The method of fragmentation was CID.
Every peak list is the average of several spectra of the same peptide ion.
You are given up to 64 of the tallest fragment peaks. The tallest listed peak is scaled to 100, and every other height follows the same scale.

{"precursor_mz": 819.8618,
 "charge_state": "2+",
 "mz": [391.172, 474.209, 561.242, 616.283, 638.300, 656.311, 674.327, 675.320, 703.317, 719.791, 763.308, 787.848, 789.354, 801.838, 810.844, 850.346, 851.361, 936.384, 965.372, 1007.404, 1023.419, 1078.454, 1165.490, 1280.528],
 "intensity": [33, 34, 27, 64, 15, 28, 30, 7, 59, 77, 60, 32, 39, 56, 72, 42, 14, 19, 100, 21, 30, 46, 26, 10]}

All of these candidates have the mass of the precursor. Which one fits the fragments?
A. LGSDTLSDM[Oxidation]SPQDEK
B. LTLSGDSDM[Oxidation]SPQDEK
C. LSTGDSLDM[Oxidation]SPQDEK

Answer C: LSTGDSLDM[Oxidation]SPQDEK.

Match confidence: 0.99
Peak assignments:
391.172,y3+
616.283,y5+
703.317,y6+
850.346,y7+
965.372,y8+
1078.454,y9+
1165.490,y10+
1280.528,y11+
719.791,y13++
763.308,y14++
474.209,b5+
561.242,b6+
674.327,b7+
789.354,b8+
936.384,b9+
1023.419,b10+
656.311,b7-H2O+
787.848,parent-CH4SO++
810.844,parent-H2O++
675.320,b7+ isotope
851.361,y7+ isotope